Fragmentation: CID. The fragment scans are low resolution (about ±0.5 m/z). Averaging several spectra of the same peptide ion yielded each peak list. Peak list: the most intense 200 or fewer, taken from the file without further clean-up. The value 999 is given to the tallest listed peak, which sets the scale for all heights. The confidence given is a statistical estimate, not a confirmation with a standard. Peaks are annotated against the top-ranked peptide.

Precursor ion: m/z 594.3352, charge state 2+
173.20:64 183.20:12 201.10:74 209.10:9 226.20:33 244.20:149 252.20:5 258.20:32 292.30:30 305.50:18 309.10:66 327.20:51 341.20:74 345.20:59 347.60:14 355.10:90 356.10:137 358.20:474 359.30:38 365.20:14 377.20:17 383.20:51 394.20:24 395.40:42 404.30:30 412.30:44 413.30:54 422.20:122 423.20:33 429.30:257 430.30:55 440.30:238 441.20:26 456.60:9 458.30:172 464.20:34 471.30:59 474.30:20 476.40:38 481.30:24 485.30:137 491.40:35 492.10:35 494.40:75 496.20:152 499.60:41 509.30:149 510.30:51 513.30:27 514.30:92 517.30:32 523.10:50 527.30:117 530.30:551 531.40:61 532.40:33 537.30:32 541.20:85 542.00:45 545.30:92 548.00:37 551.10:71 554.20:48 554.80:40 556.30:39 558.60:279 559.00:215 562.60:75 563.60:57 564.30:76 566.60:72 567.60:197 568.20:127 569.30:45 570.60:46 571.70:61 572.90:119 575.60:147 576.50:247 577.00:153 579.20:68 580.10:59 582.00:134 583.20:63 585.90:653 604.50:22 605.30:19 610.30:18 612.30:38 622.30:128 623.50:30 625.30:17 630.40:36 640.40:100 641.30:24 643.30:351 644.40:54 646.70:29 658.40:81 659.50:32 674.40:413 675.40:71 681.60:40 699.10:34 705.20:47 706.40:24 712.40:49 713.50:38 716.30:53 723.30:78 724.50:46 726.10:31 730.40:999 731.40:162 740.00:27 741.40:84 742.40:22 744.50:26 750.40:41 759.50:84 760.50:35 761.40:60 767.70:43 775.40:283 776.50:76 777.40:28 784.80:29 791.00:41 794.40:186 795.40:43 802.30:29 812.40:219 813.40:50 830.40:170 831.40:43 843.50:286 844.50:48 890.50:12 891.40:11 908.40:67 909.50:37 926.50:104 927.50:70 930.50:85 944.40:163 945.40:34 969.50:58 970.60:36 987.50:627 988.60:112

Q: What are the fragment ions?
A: 173.20 a2+ | 201.10 b2+ | 244.20 y2+ | 258.20 b3+ | 327.20 b4-H2O+ | 341.20 y3-NH3+ | 345.20 b4+ | 358.20 y3+ | 359.30 y3+ iso1 | 422.20 y8++ | 429.30 y4+ | 440.30 b5-H2O+ | 441.20 b5-H2O+ iso1 | 458.30 b5+ | 513.30 y5-NH3+ | 527.30 b6-H2O+ | 530.30 y5+ | 531.40 y5+ iso1 | 545.30 b6+ | 640.40 b7-H2O+ | 641.30 b7-H2O+ iso1 | 643.30 y6+ | 644.40 y6+ iso1 | 658.40 b7+ | 659.50 b7+ iso1 | 712.40 y7-H2O+ | 730.40 y7+ | 731.40 y7+ iso1 | 741.40 b8-H2O+ | 742.40 b8-H2O+ iso1 | 759.50 b8+ | 760.50 b8+ iso1 | 812.40 b9-H2O+ | 813.40 b9-H2O+ iso1 | 830.40 b9+ | 831.40 b9+ iso1 | 843.50 y8+ | 844.50 y8+ iso1 | 926.50 b10-H2O+ | 930.50 y9+ | 944.40 b10+ | 945.40 b10+ iso1 | 969.50 y10-H2O+ | 987.50 y10+ | 988.60 y10+ iso1

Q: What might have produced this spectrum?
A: SLGSLSITANPK
ID confidence: secure

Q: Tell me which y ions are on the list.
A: y2, y3, y4, y5, y6, y7, y8, y9 and y10.